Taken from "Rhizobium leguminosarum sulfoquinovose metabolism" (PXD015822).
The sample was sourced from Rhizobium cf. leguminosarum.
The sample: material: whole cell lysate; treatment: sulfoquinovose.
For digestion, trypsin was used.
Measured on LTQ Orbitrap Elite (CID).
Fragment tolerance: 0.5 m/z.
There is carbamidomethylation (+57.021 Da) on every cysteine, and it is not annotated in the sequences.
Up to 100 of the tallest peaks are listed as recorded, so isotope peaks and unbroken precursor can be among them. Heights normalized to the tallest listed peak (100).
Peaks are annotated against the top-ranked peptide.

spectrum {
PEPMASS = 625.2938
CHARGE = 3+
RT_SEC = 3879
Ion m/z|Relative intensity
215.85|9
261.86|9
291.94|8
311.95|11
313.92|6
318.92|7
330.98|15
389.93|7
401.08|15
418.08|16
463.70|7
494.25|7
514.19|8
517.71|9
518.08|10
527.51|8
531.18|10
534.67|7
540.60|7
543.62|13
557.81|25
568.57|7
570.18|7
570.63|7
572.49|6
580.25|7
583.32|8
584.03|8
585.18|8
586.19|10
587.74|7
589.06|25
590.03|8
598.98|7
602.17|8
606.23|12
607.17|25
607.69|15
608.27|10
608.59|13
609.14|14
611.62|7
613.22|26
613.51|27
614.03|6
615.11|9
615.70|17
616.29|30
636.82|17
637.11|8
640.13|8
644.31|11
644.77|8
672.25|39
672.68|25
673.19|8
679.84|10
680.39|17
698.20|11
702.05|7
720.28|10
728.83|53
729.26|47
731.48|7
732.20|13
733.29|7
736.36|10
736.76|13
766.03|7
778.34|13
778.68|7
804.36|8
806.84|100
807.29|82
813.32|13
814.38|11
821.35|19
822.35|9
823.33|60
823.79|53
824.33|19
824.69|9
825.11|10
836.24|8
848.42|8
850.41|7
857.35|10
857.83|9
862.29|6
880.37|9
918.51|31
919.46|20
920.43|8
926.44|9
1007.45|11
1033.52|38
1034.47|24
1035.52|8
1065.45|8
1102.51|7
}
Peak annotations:
583.32  y(5)
698.20  y(6)
813.32  y(7)
926.44  y(8)
463.70  y(8)(2+)
636.82  y(10)(2+)
672.25  y(11)(2+)
728.83  y(12)(2+)
778.34  y(13)(2+)
806.84  y(14)(2+)
857.35  y(15)(2+)
318.92  b(3)
418.08  b(4)
602.17  b(6)
589.06  b(10)(2+)
850.41  b(15)(2+)
680.39  y(6)-H2O
531.18  b(5) or b(9)(2+)
Proposed peptide: CTGVIAWCLDDGTIHR, almost certain
Molecular formula: C79H124N24O25S2
Monoisotopic mass: 1872.8611 Da
Intensity explained: 24%
Neutral mass: 1872.860 Da
Stretches of unproven order: W7-C8, G12-H15